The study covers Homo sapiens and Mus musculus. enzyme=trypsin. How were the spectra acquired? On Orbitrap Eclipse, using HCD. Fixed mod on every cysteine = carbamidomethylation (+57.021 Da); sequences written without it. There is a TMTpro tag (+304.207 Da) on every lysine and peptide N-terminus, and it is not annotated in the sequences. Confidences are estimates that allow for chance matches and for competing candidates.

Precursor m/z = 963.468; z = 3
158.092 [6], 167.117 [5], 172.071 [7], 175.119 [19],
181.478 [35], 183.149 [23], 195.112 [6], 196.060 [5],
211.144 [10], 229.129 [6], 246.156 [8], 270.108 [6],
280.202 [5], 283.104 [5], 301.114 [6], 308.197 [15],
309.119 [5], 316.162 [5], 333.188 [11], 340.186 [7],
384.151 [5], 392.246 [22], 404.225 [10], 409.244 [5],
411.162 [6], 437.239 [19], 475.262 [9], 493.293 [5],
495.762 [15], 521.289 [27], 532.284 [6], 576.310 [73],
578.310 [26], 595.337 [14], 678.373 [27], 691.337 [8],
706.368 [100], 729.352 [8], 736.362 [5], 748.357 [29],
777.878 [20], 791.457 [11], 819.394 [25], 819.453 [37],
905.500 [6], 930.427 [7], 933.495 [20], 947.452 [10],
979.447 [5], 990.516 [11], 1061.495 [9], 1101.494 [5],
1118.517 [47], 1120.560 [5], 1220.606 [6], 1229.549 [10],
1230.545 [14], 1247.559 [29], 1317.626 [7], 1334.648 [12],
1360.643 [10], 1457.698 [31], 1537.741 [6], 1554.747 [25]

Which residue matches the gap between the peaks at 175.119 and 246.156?
The interval measures 71.037 and matches alanine (A), residue mass 71.037.

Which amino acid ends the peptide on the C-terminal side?
It is arginine (R).

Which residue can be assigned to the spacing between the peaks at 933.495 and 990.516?
Measured gap 57.021 versus residue mass 57.021: a match to glycine (G).

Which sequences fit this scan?
1. SEGQLNGETNPPIEGNQAGDTAASAR: firm

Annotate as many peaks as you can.
y1-NH3 = 158.09, internal-PP-CO = 167.12, internal-NG = 172.07, y1 = 175.12, internal-PI-CO = 183.15, internal-PP = 195.11, internal-PI = 211.14, y2-NH3 = 229.13, y2 = 246.16, internal-NGE-H2O = 283.10, internal-NGE = 301.11, internal-PPI = 308.20, y3-NH3 = 316.16, y3 = 333.19, internal-PIE = 340.19, b1 = 392.25, y4 = 404.23, internal-PPIE = 437.24, y5 = 475.26, a2 = 493.29, b2 = 521.29, y6 = 576.31, b3 = 578.31, a4 = 678.37, y7 = 691.34, b4 = 706.37, y15^2 = 729.35, y8 = 748.36, y16^2 = 777.88, a5 = 791.46, y9 = 819.39, b5 = 819.45, a6 = 905.50, y10-NH3 = 930.43, b6 = 933.50, y10 = 947.45, b7 = 990.52, y11 = 1061.50, y12-NH3 = 1101.49, y12 = 1118.52, b9 = 1220.61, y13-H2O = 1229.55, y13-H2O M+1 = 1230.55, y13 = 1247.56, b10-NH3 = 1317.63, b10 = 1334.65, y14 = 1360.64, y15 = 1457.70, y16 = 1554.75

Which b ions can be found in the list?
b1, b2, b3, b4, b5, b6, b7, b9 and b10.

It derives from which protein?
Protein SON (Son, Q9QX47, Mus musculus), residues 29 to 54.